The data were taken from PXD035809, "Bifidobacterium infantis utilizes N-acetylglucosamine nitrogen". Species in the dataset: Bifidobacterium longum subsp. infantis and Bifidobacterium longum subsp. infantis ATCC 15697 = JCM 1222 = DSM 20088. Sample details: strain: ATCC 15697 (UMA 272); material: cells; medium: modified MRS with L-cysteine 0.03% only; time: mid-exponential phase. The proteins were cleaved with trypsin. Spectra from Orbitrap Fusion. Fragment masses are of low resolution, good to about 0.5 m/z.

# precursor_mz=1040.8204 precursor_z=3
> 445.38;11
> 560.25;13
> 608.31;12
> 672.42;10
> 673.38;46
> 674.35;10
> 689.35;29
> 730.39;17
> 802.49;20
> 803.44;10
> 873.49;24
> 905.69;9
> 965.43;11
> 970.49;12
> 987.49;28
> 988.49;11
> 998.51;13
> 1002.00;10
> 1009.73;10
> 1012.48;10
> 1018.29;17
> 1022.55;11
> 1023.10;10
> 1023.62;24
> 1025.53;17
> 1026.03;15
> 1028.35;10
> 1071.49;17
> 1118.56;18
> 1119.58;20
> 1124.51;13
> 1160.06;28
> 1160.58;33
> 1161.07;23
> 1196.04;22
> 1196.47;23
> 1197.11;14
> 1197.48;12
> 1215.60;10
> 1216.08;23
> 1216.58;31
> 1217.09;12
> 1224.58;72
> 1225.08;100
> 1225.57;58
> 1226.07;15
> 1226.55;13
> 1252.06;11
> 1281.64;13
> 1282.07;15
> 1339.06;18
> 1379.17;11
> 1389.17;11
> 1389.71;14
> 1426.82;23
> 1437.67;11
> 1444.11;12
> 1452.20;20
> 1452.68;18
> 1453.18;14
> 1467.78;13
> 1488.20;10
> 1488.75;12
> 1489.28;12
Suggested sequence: DLAM[+15.9949]LIGPDEPWLDTDGFMNALDENLAK
Conf.: very likely
Alternatives: -
Chemical formula: C137H210N32O47S2; Calculated mass: 3119.4468 Da; Mass error: -2.4 ppm; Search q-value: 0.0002; Protein's organism: Bifidobacterium longum
Matched peaks:
mz,ion
1224.58,y22^2+
673.38,b6
1216.58,b22^2+
689.35,y6
1160.06,b21^2+
987.49,y9
873.49,y8
1196.04,y21^2+
802.49,y7
1452.20,b26^2+
1339.06,b24^2+
1118.56,y10
1025.53,y18^2+
1071.49,b10
730.39,b7
560.25,b5
1124.51,b20^2+
1467.78,b13
970.49,y9-17
988.49,y9 iso1
1437.67,y13
445.38,y4
674.35,b6 iso1
1002.00,b18^2+
803.44,y7 iso1